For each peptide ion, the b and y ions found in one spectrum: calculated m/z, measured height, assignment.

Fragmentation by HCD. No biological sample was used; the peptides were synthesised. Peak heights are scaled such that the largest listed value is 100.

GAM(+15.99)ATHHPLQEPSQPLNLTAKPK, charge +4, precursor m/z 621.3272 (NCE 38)
595.2746 = 100 = b11²⁺, 244.1656 = 74 = y2, 771.4723 = 54 = y7, 544.3453 = 39 = y5
530.7533 = 31 = b10²⁺, 687.3170 = 26 = b13²⁺, 751.3463 = 23 = b14²⁺, 722.3039 = 23 = b7
981.6091 = 21 = y9, 372.2605 = 21 = y3, 443.2976 = 19 = y4, 657.4294 = 17 = y6
1189.5419 = 15 = b11, 147.1128 = 15 = y1, 491.3082 = 14 = y9²⁺, 466.7240 = 13 = b9²⁺
643.8010 = 11 = b12²⁺, 932.4407 = 9 = b9, 1060.4993 = 9 = b10, 129.0659 = 8 = b2
884.5564 = 8 = y8, 276.1013 = 8 = b3, 585.2449 = 5 = b6, 458.5471 = 4 = b13³⁺
347.1384 = 3 = b4, 410.1819 = 3 = b8²⁺, 397.1855 = 3 = b11³⁺, 386.2398 = 3 = y7²⁺
354.1713 = 2 = b10³⁺, 448.1860 = 2 = b5, 429.5364 = 2 = b12³⁺

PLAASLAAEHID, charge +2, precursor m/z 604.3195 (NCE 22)
537.8007 = 100 = b11²⁺, 481.2587 = 77 = b10²⁺, 997.4949 = 51 = y10, 211.1441 = 33 = b2
855.4207 = 22 = y8, 353.2183 = 22 = b4, 961.5101 = 21 = b10, 247.1288 = 21 = y2
655.3046 = 20 = y6, 282.1812 = 19 = b3, 768.3887 = 16 = y7, 926.4578 = 13 = y9
584.2675 = 12 = y5, 553.3344 = 11 = b6, 134.0448 = 11 = y1, 440.2504 = 11 = b5
624.3715 = 6 = b7, 384.1878 = 6 = y3, 1110.5790 = 5 = y11, 513.2303 = 5 = y4
555.7931 = 4 = y11²⁺

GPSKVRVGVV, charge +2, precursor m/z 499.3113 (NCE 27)
440.7718 = 100 = b9²⁺, 628.4141 = 81 = y6, 843.5411 = 58 = y8, 470.8005 = 34 = y9²⁺
529.3456 = 33 = y5, 756.5090 = 29 = y7, 155.0815 = 28 = b2, 242.1135 = 18 = b3
422.2742 = 17 = y8²⁺, 378.7581 = 14 = y7²⁺, 370.2085 = 14 = b4, 469.2769 = 14 = b5
880.5363 = 12 = b9, 625.3780 = 11 = b6, 118.0863 = 10 = y1, 391.2376 = 10 = b8²⁺
781.4679 = 7 = b8, 362.7269 = 7 = b7²⁺, 313.1927 = 6 = b6²⁺, 217.1547 = 5 = y2
373.2445 = 5 = y4, 724.4464 = 4 = b7, 274.1761 = 2 = y3

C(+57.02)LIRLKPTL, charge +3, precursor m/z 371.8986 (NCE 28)
420.7869 = 100 = y7²⁺, 477.3289 = 69 = y8²⁺, 132.1019 = 31 = y1, 364.2449 = 29 = y6²⁺
330.2024 = 23 = y3, 784.4862 = 13 = b6, 656.3912 = 13 = b5, 274.1220 = 10 = b2
233.1496 = 8 = y2, 491.7970 = 7 = b8²⁺, 441.2731 = 6 = b7²⁺, 392.7467 = 4 = b6²⁺
458.2973 = 4 = y4, 727.4825 = 4 = y6, 543.3072 = 3 = b4, 272.1572 = 3 = b4²⁺
571.3813 = 3 = y5

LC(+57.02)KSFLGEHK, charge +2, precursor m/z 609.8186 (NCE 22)
274.1220 = 100 = b2, 553.2766 = 96 = y9²⁺, 945.5153 = 91 = y8, 817.4203 = 83 = y7
284.1717 = 46 = y2, 473.2613 = 39 = y8²⁺, 470.2358 = 31 = y4, 935.4655 = 28 = b8
536.7659 = 26 = b9²⁺, 147.1128 = 22 = y1, 730.3882 = 21 = y6, 1072.5244 = 20 = b9
402.2169 = 18 = b3, 583.3198 = 16 = y5, 749.4014 = 12 = b6, 489.2490 = 12 = b4
636.3174 = 6 = b5, 413.2143 = 4 = y3

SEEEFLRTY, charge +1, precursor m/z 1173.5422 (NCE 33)
475.1671 = 100 = b4, 957.4677 = 94 = y7, 828.4250 = 81 = y6, 699.3824 = 69 = y5
891.4207 = 69 = b7, 622.2355 = 58 = b5, 346.1245 = 52 = b3, 217.0819 = 44 = b2
992.4683 = 24 = b8, 439.2299 = 20 = y3, 283.1288 = 18 = y2, 735.3196 = 16 = b6
552.3140 = 13 = y4

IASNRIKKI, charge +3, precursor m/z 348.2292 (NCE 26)
465.2982 = 100 = y8²⁺, 429.7796 = 36 = y7²⁺, 260.1969 = 19 = y2, 456.2929 = 16 = b8²⁺
185.1284 = 10 = b2, 542.3045 = 6 = b5, 388.2918 = 4 = y3, 132.1019 = 3 = y1

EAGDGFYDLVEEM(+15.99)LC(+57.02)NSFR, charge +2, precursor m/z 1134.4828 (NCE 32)
1201.4977 = 100 = y9, 1300.5660 = 62 = y10, 683.2930 = 47 = y5, 1528.6770 = 43 = y12
1072.4551 = 38 = y8, 1413.6501 = 33 = y11, 796.3770 = 33 = y6, 1691.7404 = 29 = y13
943.4124 = 27 = y7, 523.2623 = 24 = y4, 409.2194 = 20 = y3, 175.1190 = 20 = y1
322.1874 = 15 = y2, 577.2253 = 12 = b6, 855.3156 = 11 = b8, 430.1569 = 8 = b5
968.3996 = 7 = b9, 740.2886 = 7 = b7, 373.1354 = 4 = b4, 1067.4680 = 3 = b10
1895.8302 = 3 = y15, 201.0870 = 2 = b2

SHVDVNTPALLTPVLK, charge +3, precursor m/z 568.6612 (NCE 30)
476.3155 = 100 = y9²⁺, 670.4498 = 92 = y6, 783.5339 = 86 = y7, 456.3181 = 86 = y4
652.3049 = 85 = b6, 557.3657 = 80 = y5, 753.3526 = 79 = b7, 951.6237 = 63 = y9
538.2620 = 63 = b5, 854.5710 = 60 = y8, 147.1128 = 59 = y1, 439.1936 = 41 = b4
225.0982 = 41 = b2, 921.4424 = 40 = b9, 260.1969 = 32 = y2, 324.1666 = 31 = b3
377.1799 = 26 = b7²⁺, 461.2249 = 19 = b9²⁺

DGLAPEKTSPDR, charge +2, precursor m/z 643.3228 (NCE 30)
465.2380 = 100 = y8²⁺, 929.4687 = 99 = y8, 585.8093 = 64 = y11²⁺, 286.1397 = 62 = b3
500.7565 = 32 = y9²⁺, 175.1190 = 27 = y1, 575.2784 = 16 = y5, 357.1768 = 16 = b4
703.3734 = 15 = y6, 1000.5058 = 14 = y9, 832.4159 = 6 = y7, 1111.5266 = 5 = b11
474.2307 = 4 = y4, 557.2986 = 3 = y10²⁺